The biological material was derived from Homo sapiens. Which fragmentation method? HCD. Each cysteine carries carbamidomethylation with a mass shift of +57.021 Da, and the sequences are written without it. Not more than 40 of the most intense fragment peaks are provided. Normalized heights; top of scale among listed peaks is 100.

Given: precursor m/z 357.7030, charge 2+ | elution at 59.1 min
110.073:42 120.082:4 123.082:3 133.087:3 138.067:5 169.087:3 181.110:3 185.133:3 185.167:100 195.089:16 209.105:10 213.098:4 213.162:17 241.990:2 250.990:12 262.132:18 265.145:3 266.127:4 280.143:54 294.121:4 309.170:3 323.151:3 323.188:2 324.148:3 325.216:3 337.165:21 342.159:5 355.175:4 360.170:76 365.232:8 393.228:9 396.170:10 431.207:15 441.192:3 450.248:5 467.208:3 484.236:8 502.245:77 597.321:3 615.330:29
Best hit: VIAAHGF (0.98)
Mods: none; Monoisotopic mass: 713.3861 Da; Mass error: +7.5 ppm; Matched intensity: 81%; Bond coverage: 4 of 6; Species: Homo sapiens; Measured neutral mass: 713.391 Da
Annotation: [(110.073, "H immonium"), (120.082, "F immonium"), (181.110, "int. AH-CO"), (185.167, "a2"), (195.089, "int. HG"), (209.105, "int. AH"), (213.162, "b2"), (266.127, "int. AHG"), (280.143, "int. AAH"), (337.165, "int. AAHG"), (342.159, "y3-H2O"), (360.170, "y3"), (393.228, "int. IAAH"), (431.207, "y4"), (502.245, "y5"), (615.330, "y6")]